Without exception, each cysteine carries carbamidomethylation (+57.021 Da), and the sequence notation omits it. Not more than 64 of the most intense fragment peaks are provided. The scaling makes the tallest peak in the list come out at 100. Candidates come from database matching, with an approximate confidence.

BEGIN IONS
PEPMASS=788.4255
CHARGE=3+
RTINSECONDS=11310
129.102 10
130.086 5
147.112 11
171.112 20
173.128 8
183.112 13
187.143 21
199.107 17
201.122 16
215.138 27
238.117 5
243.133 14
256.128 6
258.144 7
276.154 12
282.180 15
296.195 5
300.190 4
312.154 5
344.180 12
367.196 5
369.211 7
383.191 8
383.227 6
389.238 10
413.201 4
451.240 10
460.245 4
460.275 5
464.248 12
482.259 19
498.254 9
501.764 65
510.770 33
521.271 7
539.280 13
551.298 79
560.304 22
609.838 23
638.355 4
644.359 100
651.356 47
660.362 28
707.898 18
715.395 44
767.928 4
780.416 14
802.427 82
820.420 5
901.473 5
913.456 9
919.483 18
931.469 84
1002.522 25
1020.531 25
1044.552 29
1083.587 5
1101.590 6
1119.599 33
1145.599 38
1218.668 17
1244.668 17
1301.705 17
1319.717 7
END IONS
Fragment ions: 129.102 (y(1)-H2O); 130.086 (y(1)-NH3); 147.112 (y(1)); 171.112 (a(2)); 173.128 (internal VT-CO); 183.112 (internal VT-H2O); 187.143 (internal TL-CO); 199.107 (b(2)); 201.122 (internal VT); 215.138 (internal TL); 238.117 (internal SAP-H2O); 243.133 (internal LE); 256.128 (internal SAP); 258.144 (y(2)-H2O); 276.154 (y(2)); 282.180 (internal VTV-H2O); 300.190 (internal VTV); 344.180 (internal TLE); 369.211 (internal PSAL); 383.191 (b(4)); 389.238 (y(3)); 460.275 (y(4)); 464.248 (b(5)-H2O); 482.259 (b(5)); 498.254 (internal PSALE); 521.271 (b(6)-H2O); 539.280 (b(6)); 644.359 (y(6)); 715.395 (y(7)); 802.427 (y(8)); 820.420 (b(9)); 901.473 (b(10)-H2O); 913.456 (y(9)-H2O); 919.483 (b(10)); 931.469 (y(9)); 1002.522 (b(11)-H2O); 1020.531 (b(11)); 1044.552 (y(10)); 1101.590 (b(12)-H2O); 1119.599 (b(12)); 1145.599 (y(11)); 1218.668 (b(13)); 1244.668 (y(12)); 1301.705 (b(14)-H2O); 1319.717 (b(14))
Peptide call: TPPSVGPPSVTVVTLESAPSALEK
Match probability: 90%
Runners-up: PTPSVGPPSVTVVTLESAPSALEK (prob. 10%)
The order of two neighbouring residues is in doubt.
Calculated monoisotopic mass: 2362.2632 Da | Matched intensity: 70% | Backbone bonds with an ion: 18 of 23 | Protein: Msx2-interacting protein (SPEN, Q96T58) | Taxon: Homo sapiens | Measured neutral mass: 2362.255 Da | Stretches of unproven order: T1-P2, P3-S4, P7-S9, P19-S20

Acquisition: The sample under study is from Homo sapiens. The proteins had been digested by trypsin. Spectra were acquired by HCD fragmentation.